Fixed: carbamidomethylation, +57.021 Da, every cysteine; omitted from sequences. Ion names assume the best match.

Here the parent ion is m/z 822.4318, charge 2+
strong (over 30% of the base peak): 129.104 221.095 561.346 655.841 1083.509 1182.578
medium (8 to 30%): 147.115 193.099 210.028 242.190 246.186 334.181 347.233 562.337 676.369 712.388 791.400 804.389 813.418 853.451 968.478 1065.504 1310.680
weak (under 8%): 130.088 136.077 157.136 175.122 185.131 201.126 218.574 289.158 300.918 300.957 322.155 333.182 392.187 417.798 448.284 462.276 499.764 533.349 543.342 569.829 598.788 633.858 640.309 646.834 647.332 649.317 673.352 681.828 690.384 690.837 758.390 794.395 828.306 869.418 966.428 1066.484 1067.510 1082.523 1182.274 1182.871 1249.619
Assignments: y1-H2O = 129.104 | y1-NH3 = 130.088 | Imm-Y = 136.077 | y1 = 147.115 | a2 = 193.099 | internal-TV = 201.126 | b2 = 221.095 | internal-IK = 242.190 | y2 = 246.186 | b3 = 334.181 | y3 = 347.233 | y4 = 448.284 | b4 = 462.276 | a5 = 533.349 | b5-H2O = 543.342 | b5 = 561.346 | b10 2+ = 598.788 | b11-H2O 2+ = 640.309 | y11-H2O 2+ = 646.834 | y11-NH3 2+ = 647.332 | b11 2+ = 649.317 | y11 2+ = 655.841 | y6-NH3 = 673.352 | b6 = 676.369 | y6 = 690.384 | b12-H2O 2+ = 690.837 | y12 2+ = 712.388 | b7 = 791.400 | prec-H2O 2+ = 813.418 | y7 = 853.451 | y8 = 968.478 | b9-NH3 = 1065.504 | y9-NH3 = 1066.484 | b9 = 1082.523 | y9 = 1083.509 | y10 = 1182.578 | y11 = 1310.680
Rank 1: GYIKVDDYQNTTVK - 99%
Monoisotopic mass: 1642.8203 Da
Error: +17.5 ppm
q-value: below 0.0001
Source protein: Glutathione reductase (gorA, A0AAW8R582)
Location: 283-296
Protein's organism: Carnobacterium divergens

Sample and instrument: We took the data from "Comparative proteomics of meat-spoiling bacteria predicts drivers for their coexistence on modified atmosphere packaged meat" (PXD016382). Sample conditions: material: bacterial cells; medium: meat simulation medium; time: exponential growth phase. The sample was digested using trypsin. Instrument: Q Exactive HF-X; fragmentation: HCD.